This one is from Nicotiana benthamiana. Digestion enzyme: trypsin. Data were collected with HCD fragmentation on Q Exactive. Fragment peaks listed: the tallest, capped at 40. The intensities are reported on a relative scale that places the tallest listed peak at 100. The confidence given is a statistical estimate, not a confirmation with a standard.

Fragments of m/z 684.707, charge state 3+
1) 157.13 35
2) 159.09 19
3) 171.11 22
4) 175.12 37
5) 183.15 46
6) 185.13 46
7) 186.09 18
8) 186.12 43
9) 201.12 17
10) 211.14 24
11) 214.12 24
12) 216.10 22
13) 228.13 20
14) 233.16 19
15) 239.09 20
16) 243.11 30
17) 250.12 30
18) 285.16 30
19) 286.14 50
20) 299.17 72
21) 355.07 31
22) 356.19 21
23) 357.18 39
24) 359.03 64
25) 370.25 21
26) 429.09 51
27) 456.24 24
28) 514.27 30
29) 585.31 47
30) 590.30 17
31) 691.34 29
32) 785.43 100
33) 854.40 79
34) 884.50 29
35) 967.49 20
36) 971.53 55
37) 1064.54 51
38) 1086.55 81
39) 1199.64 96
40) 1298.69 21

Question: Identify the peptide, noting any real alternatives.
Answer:
* LANVAVDAVLDSVSIATTHR, probability 0.99

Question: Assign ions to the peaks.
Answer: 785.43 is y7; 1199.64 is y11; 1086.55 is y10; 299.17 is b3; 971.53 is y9; 286.14 is int(AVD); 585.31 is y5; 185.13 is b2; 186.12 is int(NV-CO); 357.18 is int(AVDA); 175.12 is y1; 157.13 is a2; 514.27 is y4; 285.16 is int(ANV); 884.50 is y8; 214.12 is int(NV); 171.11 is int(VA); 356.19 is int(ANVA); 186.09 is int(AN); 201.12 is int(SI)

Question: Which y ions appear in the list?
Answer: y1, y4, y5, y7, y8, y9, y10 and y11.

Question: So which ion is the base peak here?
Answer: Assignment for m/z 785.43: y7, i.e. the last 7 residues (SIATTHR), charge 1+.